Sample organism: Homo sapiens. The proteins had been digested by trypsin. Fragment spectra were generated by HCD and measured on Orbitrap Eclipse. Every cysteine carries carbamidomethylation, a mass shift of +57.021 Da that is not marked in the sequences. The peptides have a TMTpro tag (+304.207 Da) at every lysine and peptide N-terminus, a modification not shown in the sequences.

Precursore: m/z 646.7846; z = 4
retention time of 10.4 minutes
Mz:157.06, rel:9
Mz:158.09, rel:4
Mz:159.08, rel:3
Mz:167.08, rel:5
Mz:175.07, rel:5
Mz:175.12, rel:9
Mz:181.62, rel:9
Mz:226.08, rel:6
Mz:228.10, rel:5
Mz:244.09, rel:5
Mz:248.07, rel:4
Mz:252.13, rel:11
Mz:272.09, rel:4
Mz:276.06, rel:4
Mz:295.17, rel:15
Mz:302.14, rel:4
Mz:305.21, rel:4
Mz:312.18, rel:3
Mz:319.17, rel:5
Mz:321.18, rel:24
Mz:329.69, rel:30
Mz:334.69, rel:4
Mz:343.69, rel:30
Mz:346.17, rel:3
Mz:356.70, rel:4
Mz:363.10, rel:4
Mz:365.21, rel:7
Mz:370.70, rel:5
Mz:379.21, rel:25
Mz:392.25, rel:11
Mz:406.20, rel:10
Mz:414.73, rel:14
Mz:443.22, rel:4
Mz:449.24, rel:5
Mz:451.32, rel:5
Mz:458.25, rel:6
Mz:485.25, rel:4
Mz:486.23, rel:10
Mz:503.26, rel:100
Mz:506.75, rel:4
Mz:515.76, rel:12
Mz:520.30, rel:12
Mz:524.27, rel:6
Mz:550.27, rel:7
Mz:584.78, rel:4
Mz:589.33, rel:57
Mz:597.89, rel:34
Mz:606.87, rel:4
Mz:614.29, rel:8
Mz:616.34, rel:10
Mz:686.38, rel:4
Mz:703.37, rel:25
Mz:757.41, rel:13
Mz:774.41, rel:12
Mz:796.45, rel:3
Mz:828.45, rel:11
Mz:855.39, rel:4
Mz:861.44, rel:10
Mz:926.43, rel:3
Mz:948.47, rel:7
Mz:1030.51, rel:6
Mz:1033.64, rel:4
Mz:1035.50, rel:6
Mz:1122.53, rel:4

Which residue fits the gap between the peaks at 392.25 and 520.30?
Difference 128.05, in line with glutamine (Q) (residue mass 128.06).

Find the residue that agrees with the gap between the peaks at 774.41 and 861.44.
The two peaks differ by 87.03; this matches serine (S), residue mass 87.03.

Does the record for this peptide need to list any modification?
Yes, the following: phosphorylation on S3.

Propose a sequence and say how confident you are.
SQS(ph)PAASDCSSSSSSASLPSSGR, 99%

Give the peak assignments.
157.06 is internal-SS-H2O, 158.09 is y(1)-NH3, 159.08 is internal-AS, 175.07 is internal-SS, 175.12 is y(1), 248.07 is internal-CS, 252.13 is y(5)++, 276.06 is internal-DC, 302.14 is y(3)-NH3, 305.21 is tag ion, 319.17 is y(3), 363.10 is internal-SDC, 392.25 is b(1), 406.20 is y(4), 485.25 is y(5)-H2O, 486.23 is y(5)-NH3, 503.26 is y(5), 520.30 is b(2), 589.33 is b(3)-H3PO4, 616.34 is y(6), 686.38 is b(4)-H3PO4, 703.37 is y(7), 757.41 is b(5)-H3PO4, 774.41 is y(8), 828.45 is b(6)-H3PO4, 855.39 is b(5), 861.44 is y(9), 926.43 is b(6), 948.47 is y(10), 1030.51 is b(8)-H3PO4, 1035.50 is y(11), 1122.53 is y(12)

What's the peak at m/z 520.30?
At m/z 520.30 the ion is b(2), which denotes the first 2 residues (SQ), charge 1+.

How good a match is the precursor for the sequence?
The error is +0.5 ppm, given a calculated m/z of 646.7843.